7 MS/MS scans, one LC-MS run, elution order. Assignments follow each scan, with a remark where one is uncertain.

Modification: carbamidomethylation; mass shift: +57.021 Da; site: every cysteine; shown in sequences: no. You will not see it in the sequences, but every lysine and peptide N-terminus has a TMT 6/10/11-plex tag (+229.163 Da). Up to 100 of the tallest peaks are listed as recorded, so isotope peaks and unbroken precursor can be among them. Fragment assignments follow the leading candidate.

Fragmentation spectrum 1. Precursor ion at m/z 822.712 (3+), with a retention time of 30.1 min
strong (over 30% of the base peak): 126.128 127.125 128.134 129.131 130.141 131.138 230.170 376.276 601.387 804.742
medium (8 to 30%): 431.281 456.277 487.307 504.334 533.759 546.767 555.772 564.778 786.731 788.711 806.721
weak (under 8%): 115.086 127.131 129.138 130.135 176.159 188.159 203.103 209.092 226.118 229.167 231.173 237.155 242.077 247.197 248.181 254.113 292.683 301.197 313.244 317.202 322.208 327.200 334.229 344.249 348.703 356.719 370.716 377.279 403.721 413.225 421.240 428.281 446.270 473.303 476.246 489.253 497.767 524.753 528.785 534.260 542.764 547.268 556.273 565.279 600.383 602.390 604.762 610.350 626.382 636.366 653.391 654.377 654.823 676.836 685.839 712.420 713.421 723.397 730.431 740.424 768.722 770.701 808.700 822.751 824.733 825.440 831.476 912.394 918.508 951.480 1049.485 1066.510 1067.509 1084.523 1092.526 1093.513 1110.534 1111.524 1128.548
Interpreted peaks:
376.276	y1
504.334	y2
601.387	y3
301.197	y3++
730.431	y4
831.476	y5
317.202	b1
473.303	b2
237.155	b2++
487.307	y2-NH3
292.683	y3-NH3++
712.420	y4-H2O
456.277	b2-NH3
653.391	b4-H3PO4
327.200	b4-H3PO4++
740.424	b5-H3PO4
370.716	b5-H3PO4++
1128.548	b9-H3PO4
564.778	b9-H3PO4++
604.762	b9-H2O++
685.839	b11-H3PO4++
230.170	cleaved tag
126.128	reporter
127.125	reporter
127.131	reporter
128.134	reporter
129.131	reporter
129.138	reporter
130.135	reporter
130.141	reporter
131.138	reporter
231.173	cleaved tag isotope
377.279	y1 isotope
565.279	b9-H3PO4++ isotope
602.390	y3 isotope
713.421	y4-H2O isotope
Interpretation: SRPT[Phospho]SEGSDIES[Phospho]TEPQK
Posterior probability: 45%
Also possible: SRPTS[Phospho]EGSDIES[Phospho]TEPQK (30%); SRPTSEGS[Phospho]DIES[Phospho]TEPQK (5%); SRPT[Phospho]SEGSDIEST[Phospho]EPQK (5%)
Organism: Homo sapiens

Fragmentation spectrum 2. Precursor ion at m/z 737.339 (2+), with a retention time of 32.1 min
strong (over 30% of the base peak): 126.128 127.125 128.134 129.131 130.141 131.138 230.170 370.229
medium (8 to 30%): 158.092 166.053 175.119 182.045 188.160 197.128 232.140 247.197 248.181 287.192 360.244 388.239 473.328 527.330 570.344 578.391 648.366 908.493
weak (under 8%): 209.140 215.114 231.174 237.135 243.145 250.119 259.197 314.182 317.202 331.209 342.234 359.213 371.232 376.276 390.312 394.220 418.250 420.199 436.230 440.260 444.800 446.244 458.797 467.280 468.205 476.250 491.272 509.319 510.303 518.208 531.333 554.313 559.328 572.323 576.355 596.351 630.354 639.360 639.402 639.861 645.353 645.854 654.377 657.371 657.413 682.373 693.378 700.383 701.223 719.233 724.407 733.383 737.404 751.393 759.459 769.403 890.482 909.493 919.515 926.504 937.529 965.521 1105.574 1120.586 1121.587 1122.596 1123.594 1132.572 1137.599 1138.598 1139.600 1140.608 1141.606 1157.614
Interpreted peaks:
175.119	y1
232.140	y2
331.209	y3
527.330	y5
287.192	b1
468.205	b2
158.092	y1-NH3
215.114	y2-NH3
314.182	y3-NH3
510.303	y5-NH3
596.351	y6-H3PO4
724.407	y7-H3PO4
908.493	y9-H3PO4
370.229	b2-H3PO4
467.280	b3-H3PO4
554.313	b4-H3PO4
682.373	b5-H3PO4
259.197	a1
230.170	cleaved tag
126.128	reporter
127.125	reporter
128.134	reporter
129.131	reporter
130.141	reporter
131.138	reporter
231.174	cleaved tag isotope
371.232	b2-H3PO4 isotope
909.493	y9-H3PO4 isotope
Interpretation: GT[Phospho]PSQS[Phospho]PVVGR
Posterior probability: 99%
PTMs: phosphorylation on T2 and phosphorylation on S6 | Share of listed intensity explained: 71% | Organism: Homo sapiens

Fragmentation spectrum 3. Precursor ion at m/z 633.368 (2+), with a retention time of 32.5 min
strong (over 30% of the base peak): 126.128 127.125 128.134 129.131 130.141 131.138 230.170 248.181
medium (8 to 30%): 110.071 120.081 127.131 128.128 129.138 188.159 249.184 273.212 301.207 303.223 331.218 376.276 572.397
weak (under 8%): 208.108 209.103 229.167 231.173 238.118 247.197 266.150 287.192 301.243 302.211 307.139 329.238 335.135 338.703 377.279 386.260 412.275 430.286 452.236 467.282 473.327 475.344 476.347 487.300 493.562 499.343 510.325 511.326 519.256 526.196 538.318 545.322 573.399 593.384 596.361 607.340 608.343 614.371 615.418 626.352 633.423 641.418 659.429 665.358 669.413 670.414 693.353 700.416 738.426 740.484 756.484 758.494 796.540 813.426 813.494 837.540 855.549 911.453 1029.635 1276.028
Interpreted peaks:
376.276	y1
475.344	y2
572.397	y3
331.218	b1
641.418	y4-H3PO4
740.484	y5-H3PO4
837.540	y6-H3PO4
596.361	b4-H3PO4
303.223	a1
499.343	a3
230.170	cleaved tag
126.128	reporter
127.125	reporter
127.131	reporter
128.128	reporter
128.134	reporter
129.131	reporter
129.138	reporter
130.141	reporter
131.138	reporter
231.173	cleaved tag isotope
377.279	y1 isotope
476.347	y2 isotope
573.399	y3 isotope
Interpretation: TPVS[Phospho]PVK
Posterior probability: 85%
Also possible: T[Phospho]PVSPVK (15%)
PTMs: phosphorylation on S4 | Share of listed intensity explained: 73%

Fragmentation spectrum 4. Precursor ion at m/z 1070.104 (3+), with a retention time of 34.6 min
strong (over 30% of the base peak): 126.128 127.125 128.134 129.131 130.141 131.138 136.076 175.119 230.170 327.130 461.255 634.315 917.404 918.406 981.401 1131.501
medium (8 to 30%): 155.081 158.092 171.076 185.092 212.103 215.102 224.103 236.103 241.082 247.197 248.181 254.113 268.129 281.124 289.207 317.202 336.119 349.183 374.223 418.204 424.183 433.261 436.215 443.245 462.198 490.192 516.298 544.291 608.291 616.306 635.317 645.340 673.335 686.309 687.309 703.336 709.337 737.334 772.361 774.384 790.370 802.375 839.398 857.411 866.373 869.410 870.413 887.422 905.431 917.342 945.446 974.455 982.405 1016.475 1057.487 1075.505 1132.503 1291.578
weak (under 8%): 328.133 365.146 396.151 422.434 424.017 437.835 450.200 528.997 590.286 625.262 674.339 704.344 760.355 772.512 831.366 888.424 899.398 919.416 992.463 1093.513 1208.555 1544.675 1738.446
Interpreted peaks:
175.119	y1
349.183	y3
436.215	y4
634.315	y6
905.431	y9
992.463	y10
1093.513	y11
317.202	b1
374.223	b2
461.255	b3
608.291	b4
737.334	b5
866.373	b6
981.401	b7
158.092	y1-NH3
418.204	y4-H2O
616.306	y6-H2O
703.336	y7-H2O
790.370	y8-H2O
887.422	y9-H2O
974.455	y10-H2O
1075.505	y11-H2O
443.245	b3-H2O
544.291	b4-CH4SO
590.286	b4-H2O
673.335	b5-CH4SO
802.375	b6-CH4SO
917.404	b7-CH4SO
1016.475	b8-CH4SO
1131.501	b9-CH4SO
289.207	a1
433.261	a3
709.337	a5
155.081	int. PG
185.092	int. SP
212.103	int. PGG
215.102	int. DV
327.130	int. PGGD
336.119	int. GDY
490.192	int. PGGDY
136.076	immonium Y
230.170	cleaved tag
126.128	reporter
127.125	reporter
128.134	reporter
129.131	reporter
130.141	reporter
131.138	reporter
328.133	int. PGGD isotope
635.317	y6 isotope
674.339	b5-CH4SO isotope
704.344	y7-H2O isotope
888.424	y9-H2O isotope
918.406	b7-CH4SO isotope
919.416	b7-CH4SO 2nd isotope
982.405	b7 isotope
1132.503	b9-CH4SO isotope
Interpretation: SGSM[Oxidation]EEDVDTS[Phospho]PGGDYYTSPSSPTSSSR
Posterior probability: 50%
Also possible: SGSM[Oxidation]EEDVDTSPGGDYYTSPSS[Phospho]PTSSSR (20%); SGSM[Oxidation]EEDVDT[Phospho]SPGGDYYTSPSSPTSSSR (15%)
Organism: Homo sapiens

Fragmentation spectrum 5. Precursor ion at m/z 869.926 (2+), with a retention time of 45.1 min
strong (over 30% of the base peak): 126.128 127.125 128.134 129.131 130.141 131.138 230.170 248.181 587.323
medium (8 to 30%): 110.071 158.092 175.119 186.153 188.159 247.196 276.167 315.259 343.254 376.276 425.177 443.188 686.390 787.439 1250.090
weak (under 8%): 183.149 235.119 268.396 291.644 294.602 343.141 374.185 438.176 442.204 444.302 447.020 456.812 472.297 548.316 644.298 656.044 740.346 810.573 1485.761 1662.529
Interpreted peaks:
175.119	y1
276.167	y2
343.254	b1
472.297	b2
587.323	b3
686.390	b4
787.439	b5
158.092	y1-NH3
644.298	y6-H3PO4
315.259	a1
444.302	a2
230.170	cleaved tag
126.128	reporter
127.125	reporter
128.134	reporter
129.131	reporter
130.141	reporter
131.138	reporter
Interpretation: IEDVTPIPSDS[Phospho]TR
Posterior probability: 55%
Also possible: IEDVTPIPS[Phospho]DSTR (40%)
Organism: Homo sapiens

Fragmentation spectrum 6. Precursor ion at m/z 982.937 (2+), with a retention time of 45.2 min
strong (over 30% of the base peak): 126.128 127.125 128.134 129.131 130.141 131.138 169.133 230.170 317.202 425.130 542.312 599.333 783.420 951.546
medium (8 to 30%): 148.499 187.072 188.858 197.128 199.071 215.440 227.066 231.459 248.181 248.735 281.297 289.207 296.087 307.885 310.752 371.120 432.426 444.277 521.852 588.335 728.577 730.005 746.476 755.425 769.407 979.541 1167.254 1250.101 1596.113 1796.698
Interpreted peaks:
317.202	b1
542.312	b3
599.333	b4
783.420	b6
979.541	b8
187.072	y2-H2O
289.207	a1
755.425	a6
951.546	a8
230.170	cleaved tag
126.128	reporter
127.125	reporter
128.134	reporter
129.131	reporter
130.141	reporter
131.138	reporter
Interpretation: SPQGPSPVLAEDS[Phospho]EGEG
Posterior probability: 90%
PTMs: phosphorylation on S13 | Share of listed intensity explained: 55% | Organism: Homo sapiens

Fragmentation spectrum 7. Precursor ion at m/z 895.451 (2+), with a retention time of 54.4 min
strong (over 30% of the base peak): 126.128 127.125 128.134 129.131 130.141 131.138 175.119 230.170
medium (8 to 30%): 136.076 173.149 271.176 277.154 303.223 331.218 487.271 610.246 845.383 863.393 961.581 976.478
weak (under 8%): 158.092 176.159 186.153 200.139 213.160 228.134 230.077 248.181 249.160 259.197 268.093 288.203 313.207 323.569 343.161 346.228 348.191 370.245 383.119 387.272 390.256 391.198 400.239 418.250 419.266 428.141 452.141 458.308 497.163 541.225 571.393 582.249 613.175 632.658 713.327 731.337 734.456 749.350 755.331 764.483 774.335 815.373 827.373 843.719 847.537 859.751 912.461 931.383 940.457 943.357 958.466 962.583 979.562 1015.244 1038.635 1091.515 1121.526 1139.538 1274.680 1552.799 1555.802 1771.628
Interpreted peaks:
175.119	y1
288.203	y2
387.272	y3
458.308	y4
571.393	y5
734.456	y6
847.537	y7
961.581	y8
331.218	b1
418.250	b2
943.357	b6
158.092	y1-NH3
271.176	y2-NH3
370.245	y3-NH3
1274.680	y11-H3PO4
400.239	b2-H2O
487.271	b3-H3PO4
731.337	b5-H3PO4
845.383	b6-H3PO4
958.466	b7-H3PO4
1121.526	b8-H3PO4
303.223	a1
390.256	a2
200.139	int. NL-CO
213.160	int. VL
228.134	int. NL
230.077	int. DN
249.160	int. LY-CO
277.154	int. LY
343.161	int. DNL
348.191	int. YLA
391.198	int. NLY
136.076	immonium Y
230.170	cleaved tag
126.128	reporter
127.125	reporter
128.134	reporter
129.131	reporter
130.141	reporter
131.138	reporter
962.583	y8 isotope
Interpretation: TSS[Phospho]EDNLYLAVLR
Posterior probability: 95%
PTMs: phosphorylation on S3 | Share of listed intensity explained: 81% | Organism: Homo sapiens

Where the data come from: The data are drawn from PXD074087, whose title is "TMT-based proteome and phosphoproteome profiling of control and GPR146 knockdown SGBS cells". The sample derives from Homo sapiens. Experimental condition: strain: SGBS; material: preadipocyte cells; extract: TiO2-enriched phosphopeptides; multiplexed conditions: control and GPR146 knockdown, 3 replicates each. Digest: trypsin. Spectra from Orbitrap Fusion Lumos, fragmentation method HCD.